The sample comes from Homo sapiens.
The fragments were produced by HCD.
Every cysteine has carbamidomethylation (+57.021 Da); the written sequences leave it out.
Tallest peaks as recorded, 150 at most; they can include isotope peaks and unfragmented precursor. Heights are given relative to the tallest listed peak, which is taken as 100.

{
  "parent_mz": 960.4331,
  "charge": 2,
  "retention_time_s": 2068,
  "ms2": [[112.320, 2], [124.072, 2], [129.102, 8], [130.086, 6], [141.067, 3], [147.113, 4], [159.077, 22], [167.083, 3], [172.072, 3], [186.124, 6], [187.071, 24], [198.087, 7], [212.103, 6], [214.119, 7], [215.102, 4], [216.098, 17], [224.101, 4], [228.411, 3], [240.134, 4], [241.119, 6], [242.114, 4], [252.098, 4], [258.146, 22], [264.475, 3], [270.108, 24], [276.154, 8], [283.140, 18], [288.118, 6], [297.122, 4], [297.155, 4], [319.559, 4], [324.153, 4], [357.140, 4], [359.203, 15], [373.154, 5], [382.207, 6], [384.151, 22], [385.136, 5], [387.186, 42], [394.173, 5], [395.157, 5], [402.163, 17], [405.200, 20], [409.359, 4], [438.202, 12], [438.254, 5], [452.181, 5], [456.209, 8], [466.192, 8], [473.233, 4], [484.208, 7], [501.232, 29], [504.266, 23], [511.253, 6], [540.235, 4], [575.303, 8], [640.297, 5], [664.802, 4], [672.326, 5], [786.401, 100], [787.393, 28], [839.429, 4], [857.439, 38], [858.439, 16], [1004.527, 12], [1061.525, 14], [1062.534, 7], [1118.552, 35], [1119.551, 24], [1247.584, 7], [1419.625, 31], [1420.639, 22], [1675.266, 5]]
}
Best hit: DATNVGDEGGFAPNILENS - 99%
Molecular formula: C80H122N22O33 | Theoretical neutral mass: 1918.8545 Da | Protein: Gamma-enolase (ENO2, P09104) | Protein positions: 203-221 | Protein's organism: Homo sapiens | Residues whose order the peaks leave open: D1-A2, G6-D7, G10-F11, P13-N14, I15-S19
Annotation: 159.077 [a2], 186.124 [internal-NV-CO], 187.071 [b2], 198.087 [internal-TN-H2O], 212.103 [internal-PN], 214.119 [internal-NV], 216.098 [internal-TN], 270.108 [b3-H2O], 283.140 [internal-APN], 288.118 [b3], 384.151 [b4-H2O], 385.136 [b4-NH3], 402.163 [b4], 473.233 [a5], 484.208 [b5-NH3], 501.232 [b5], 540.235 [b6-H2O], 575.303 [y5], 672.326 [y6-NH3], 786.401 [y7], 839.429 [y8-H2O], 857.439 [y8], 858.439 [y8 13C], 1061.525 [y10], 1062.534 [y10 13C], 1118.552 [y11], 1119.551 [y11 13C], 1247.584 [y12], 1419.625 [y14], 1420.639 [y14 13C]